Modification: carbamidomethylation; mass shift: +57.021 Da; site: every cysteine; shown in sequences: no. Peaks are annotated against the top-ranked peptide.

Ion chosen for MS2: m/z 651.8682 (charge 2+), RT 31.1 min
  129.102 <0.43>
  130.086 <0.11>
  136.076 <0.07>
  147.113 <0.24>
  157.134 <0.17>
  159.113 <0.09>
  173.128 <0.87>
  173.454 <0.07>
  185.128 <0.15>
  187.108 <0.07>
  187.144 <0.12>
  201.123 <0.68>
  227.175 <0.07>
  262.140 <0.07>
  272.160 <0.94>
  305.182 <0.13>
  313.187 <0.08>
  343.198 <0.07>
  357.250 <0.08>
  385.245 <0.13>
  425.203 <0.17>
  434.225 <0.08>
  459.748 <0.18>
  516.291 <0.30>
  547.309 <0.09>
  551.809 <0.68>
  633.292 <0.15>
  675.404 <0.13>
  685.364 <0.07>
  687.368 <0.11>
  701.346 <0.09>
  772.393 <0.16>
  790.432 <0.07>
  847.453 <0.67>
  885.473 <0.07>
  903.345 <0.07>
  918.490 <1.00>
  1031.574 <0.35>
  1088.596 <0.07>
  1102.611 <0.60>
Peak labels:
ion	m/z
y1-H2O	129.102
y1-NH3	130.086
y1	147.113
internal IA-CO	157.134
a2	173.128
internal IA	185.128
b2	201.123
b3	272.160
y3	305.182
internal ALAG	313.187
a4	357.250
b4	385.245
y4	434.225
y9 2+	459.748
y10 2+	516.291
y5	547.309
y11 2+	551.809
y6	675.404
y7	790.432
y8	847.453
y9	918.490
y10	1031.574
y11	1102.611
Putative IDs:
  SIALAGDKLESAK - high, 99%
Modified residues: none
Chemical formula: C56H99N15O20
Calculated mass: 1301.7191 Da
Precursor mass error: +2.1 ppm
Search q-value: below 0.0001
Stretches of unproven order: S1-I2, S11-A12

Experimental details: The study covers Sulfurospirillum multivorans and Sulfurospirillum cavolei NBRC 109482. Sample conditions: material: cells; extract: crude extract, short SDS gel cleanup. Proteolysis was carried out with trypsin. Tandem mass spectra were obtained on Orbitrap Fusion by means of HCD fragmentation.